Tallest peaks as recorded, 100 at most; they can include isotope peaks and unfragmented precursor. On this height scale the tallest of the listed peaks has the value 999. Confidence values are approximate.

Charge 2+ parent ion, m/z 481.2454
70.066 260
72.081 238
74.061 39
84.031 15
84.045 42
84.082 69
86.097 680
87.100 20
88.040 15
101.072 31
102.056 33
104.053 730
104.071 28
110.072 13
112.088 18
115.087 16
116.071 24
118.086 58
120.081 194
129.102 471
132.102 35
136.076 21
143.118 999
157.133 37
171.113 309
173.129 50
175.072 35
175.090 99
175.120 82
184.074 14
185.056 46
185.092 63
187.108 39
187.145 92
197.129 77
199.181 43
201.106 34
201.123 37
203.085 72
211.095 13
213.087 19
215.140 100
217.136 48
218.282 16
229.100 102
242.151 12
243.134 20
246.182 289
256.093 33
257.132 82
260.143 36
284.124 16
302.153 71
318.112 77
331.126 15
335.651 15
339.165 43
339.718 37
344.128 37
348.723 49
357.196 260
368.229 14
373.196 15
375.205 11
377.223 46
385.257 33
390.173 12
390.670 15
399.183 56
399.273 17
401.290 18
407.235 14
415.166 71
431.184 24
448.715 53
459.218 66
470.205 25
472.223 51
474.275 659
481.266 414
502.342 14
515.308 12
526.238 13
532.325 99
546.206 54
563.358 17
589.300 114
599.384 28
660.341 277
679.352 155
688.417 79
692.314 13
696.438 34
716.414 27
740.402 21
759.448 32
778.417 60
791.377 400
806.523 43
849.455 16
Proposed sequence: GLMADPMKV
How sure: 99%
Also possible: none
Modified residues: none | Elemental formula: C41H72N10O12S2 | Theoretical neutral mass: 960.4773 Da | Error: -1.1 ppm | From protein: Nuclear receptor corepressor 2 (NCOR2, Q9Y618) | Observed mass: 960.476 Da | Stretches of unproven order: G1-L2
Matched peaks:
* 70.066 = imm P
* 72.081 = imm V
* 84.082 = imm K-NH3
* 86.097 = imm L/I
* 87.100 = imm L/I 13C
* 88.040 = imm D
* 104.053 = imm M
* 118.086 = y(1)
* 143.118 = a(2)
* 171.113 = b(2)
* 175.090 = internal MA-CO
* 185.092 = internal DP-CO
* 201.106 = internal PM-CO
* 203.085 = internal MA
* 213.087 = internal DP
* 229.100 = internal PM
* 246.182 = y(2)
* 260.143 = internal MK
* 284.124 = internal ADP
* 302.153 = b(3)
* 318.112 = internal MAD
* 344.128 = internal DPM
* 357.196 = internal PMK
* 377.223 = y(3)
* 415.166 = internal MADP
* 470.205 = b(5)-H2O
* 472.223 = internal DPMK
* 474.275 = y(4)
* 589.300 = y(5)
* 660.341 = y(6)
* 791.377 = y(7)

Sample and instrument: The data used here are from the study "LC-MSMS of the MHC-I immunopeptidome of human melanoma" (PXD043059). The biological source of the sample is Homo sapiens. Conditions of this sample: extract: MHC class I immunoprecipitated peptides. Enzyme: none (no digestion step). Acquisition was done on orbitrap.